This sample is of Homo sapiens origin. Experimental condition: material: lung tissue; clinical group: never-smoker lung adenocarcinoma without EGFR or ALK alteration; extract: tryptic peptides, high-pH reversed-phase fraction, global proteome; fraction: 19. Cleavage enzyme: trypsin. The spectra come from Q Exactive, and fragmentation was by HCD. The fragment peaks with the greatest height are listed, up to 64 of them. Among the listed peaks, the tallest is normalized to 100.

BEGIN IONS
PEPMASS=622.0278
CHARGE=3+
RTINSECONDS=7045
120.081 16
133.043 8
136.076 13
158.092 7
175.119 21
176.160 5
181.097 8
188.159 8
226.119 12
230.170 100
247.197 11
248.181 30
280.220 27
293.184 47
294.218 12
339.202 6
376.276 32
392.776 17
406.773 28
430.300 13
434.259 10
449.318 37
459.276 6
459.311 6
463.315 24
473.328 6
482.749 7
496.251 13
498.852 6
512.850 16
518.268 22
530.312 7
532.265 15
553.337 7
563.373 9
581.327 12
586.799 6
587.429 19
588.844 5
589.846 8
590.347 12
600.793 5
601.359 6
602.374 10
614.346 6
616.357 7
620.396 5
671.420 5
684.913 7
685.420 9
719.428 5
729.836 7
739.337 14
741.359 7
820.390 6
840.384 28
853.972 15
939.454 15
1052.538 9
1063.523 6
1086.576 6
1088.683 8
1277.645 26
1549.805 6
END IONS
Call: [+229.1629]-K[+229.1629]PQLVTGGESFSR 0.99
PTMs: a TMT 6/10/11-plex tag on the N-terminus and a TMT 6/10/11-plex tag on K1; Mass error: -0.2 ppm; Intensity explained: 44%; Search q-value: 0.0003; Protein: Phospholipase ABHD3 (ABHD3, Q8WU67); Residues: 55-67; Taxon: Homo sapiens; Precursor neutral mass: 1863.062 Da; Order not fixed by the main ion series: P2-Q3, S10-S12
Matched peaks: [(120.081, "immonium F"), (158.092, "y(1)-NH3"), (175.119, "y(1)"), (230.170, "cleaved tag"), (294.218, "b(1)^2+"), (339.202, "internal PQL"), (406.773, "b(3)^2+"), (463.315, "b(4)^2+"), (496.251, "y(4)"), (512.850, "b(5)^2+"), (563.373, "b(6)^2+"), (587.429, "b(1)"), (616.357, "prec-NH3^3+"), (620.396, "b(8)^2+"), (684.913, "b(9)^2+"), (685.420, "b(9)^2+ M+1"), (719.428, "b(10)-H2O^2+"), (739.337, "y(7)"), (840.384, "y(8)"), (939.454, "y(9)"), (1052.538, "y(10)"), (1277.645, "y(12)")]